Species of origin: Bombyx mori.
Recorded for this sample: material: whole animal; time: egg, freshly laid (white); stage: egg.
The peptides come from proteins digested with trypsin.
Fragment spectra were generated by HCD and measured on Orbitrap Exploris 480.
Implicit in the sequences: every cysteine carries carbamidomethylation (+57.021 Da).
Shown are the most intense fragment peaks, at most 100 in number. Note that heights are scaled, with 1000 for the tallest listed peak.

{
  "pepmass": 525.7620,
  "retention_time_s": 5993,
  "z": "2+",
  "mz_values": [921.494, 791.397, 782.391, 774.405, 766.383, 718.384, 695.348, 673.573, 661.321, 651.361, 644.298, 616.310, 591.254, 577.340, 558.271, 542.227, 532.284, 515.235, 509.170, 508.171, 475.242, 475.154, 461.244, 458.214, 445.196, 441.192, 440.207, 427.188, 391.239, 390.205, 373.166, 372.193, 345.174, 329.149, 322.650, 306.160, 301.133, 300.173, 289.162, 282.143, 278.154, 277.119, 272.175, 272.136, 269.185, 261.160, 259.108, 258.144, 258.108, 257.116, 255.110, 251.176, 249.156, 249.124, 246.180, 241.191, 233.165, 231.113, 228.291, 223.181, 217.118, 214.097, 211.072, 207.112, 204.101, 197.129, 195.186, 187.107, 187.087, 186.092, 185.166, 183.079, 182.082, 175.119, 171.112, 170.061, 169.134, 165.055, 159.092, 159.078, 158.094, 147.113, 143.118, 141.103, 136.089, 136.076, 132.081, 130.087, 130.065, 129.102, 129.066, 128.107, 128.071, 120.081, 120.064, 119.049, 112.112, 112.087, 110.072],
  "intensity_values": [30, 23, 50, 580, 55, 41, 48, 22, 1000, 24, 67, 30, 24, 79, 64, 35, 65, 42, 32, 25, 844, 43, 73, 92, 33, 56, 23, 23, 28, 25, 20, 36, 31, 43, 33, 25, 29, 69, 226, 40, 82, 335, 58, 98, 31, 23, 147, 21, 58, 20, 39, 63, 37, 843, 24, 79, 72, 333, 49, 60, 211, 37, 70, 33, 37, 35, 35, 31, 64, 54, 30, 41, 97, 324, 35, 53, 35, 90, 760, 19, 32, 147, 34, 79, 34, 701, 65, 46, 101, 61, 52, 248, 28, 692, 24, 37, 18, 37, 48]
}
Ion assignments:
661.321	y4
475.242	y3
249.124	a2
159.092	Imm-W
120.081	Imm-F
774.405	y5
277.119	b2
175.119	y1
289.162	y2
259.108	b2-H2O
272.136	y2-NH3
458.214	y3-NH3
461.244	y6++
233.165	int(FL-CO)
300.173	int(LW)
644.298	y4-NH3
558.271	b4-H2O
272.175	int(LW-CO)
112.087	Imm-R-NH3
372.193	b3-H2O
322.650	y4-NH3++
158.094	y1-NH3
345.174	int(WW-CO)
390.205	b3
261.160	int(FL)
373.166	int(WW)
Rank 1: EFLWWNR
Match probability: 0.99
Runners-up: nothing close
Precursor mass error: +1.1 ppm
Cleavages seen: 6 of 6
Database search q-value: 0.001
Protein match: Cystathionine beta-synthase (A0A8R2R3R1)
Position in protein: 335-341
Residues the ladder does not order: none